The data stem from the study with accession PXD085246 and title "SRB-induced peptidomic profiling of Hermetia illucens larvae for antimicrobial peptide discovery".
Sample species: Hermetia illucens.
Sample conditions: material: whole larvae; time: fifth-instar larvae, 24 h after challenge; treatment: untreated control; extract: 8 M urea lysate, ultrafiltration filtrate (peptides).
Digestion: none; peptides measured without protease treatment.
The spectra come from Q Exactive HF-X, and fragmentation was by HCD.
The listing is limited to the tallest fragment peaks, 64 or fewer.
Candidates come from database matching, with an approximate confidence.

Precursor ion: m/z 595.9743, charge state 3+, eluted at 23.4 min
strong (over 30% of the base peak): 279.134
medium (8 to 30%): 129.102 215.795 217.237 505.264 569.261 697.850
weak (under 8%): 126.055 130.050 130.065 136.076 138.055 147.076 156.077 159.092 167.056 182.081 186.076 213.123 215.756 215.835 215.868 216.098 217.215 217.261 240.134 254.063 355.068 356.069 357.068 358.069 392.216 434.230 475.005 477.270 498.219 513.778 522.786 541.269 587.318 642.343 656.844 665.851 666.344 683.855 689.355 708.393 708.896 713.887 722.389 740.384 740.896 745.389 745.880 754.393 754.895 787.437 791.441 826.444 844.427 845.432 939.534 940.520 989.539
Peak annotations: 136.076 (Imm-Y), 182.081 (y1), 279.134 (y2), 392.216 (y3), 498.219 (b4), 505.264 (b5-CH4SO), 541.269 (a5), 569.261 (b5), 697.850 (b14(2+)), 745.389 (b15-H2O(2+)), 745.880 (b15-NH3(2+)), 754.393 (b15(2+)), 754.895 (b15(2+)+i), 787.437 (b8-CH4SO)
Possible sequences:
- GRM[Oxidation]HAPGKGISQSALPY	0.90
Modifications: oxidation on M3; Formula: C77H124N24O23S; Mass error: +1.1 ppm; Matched intensity: 44%; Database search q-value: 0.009; Source protein: Small ribosomal subunit protein uS15 (HERILL_LOCUS16036, A0A7R8V7W8); Measured neutral mass: 1784.901 Da